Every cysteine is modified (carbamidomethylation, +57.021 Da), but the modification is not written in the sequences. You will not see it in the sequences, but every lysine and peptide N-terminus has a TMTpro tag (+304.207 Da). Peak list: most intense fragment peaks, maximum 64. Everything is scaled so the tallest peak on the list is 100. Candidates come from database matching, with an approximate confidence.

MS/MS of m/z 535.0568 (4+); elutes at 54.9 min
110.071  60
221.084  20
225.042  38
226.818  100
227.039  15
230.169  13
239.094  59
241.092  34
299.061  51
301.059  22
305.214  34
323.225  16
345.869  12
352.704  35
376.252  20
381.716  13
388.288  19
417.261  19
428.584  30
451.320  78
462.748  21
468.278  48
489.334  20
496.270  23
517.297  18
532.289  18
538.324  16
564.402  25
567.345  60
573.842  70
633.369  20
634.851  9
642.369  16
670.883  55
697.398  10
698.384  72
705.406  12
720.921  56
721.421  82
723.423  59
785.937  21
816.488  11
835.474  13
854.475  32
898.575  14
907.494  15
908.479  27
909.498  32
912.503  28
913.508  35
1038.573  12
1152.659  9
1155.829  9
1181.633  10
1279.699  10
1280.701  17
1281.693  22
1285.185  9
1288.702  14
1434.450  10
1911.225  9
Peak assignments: Imm-H (110.071) | tag ion (305.214) | y4^2 (417.261) | y8^3 (428.584) | y1 (451.320) | b1 (468.278) | b6^2 (496.270) | y6^2 (538.324) | b2 (567.345) | y7^2 (573.842) | y8-18^2 (633.369) | y8^2 (642.369) | y9^2 (670.883) | b3 (698.384) | y11^2 (785.937) | y4-17 (816.488) | y12^2 (835.474) | b5 (854.475)
Putative peptide: YVMVGHAIEPERK, 99%
PTMs: only the fixed ones
Chemical formula: C84[13C]14H159N21[15N]4O25S
Share of listed intensity explained: 39%
From protein: histidine kinase (Bd2141, Q6ML76)
Species: Bdellovibrio bacteriovorus

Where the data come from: The sample material stems from Bdellovibrio bacteriovorus HD100. Conditions of this sample: strain: HD100 and K-12 MG1655; material: cell pellet; genotype: wild type; medium: Ca/HEPES buffer. Peptides were generated by digestion with trypsin. What were the spectra measured on? Orbitrap Fusion Lumos.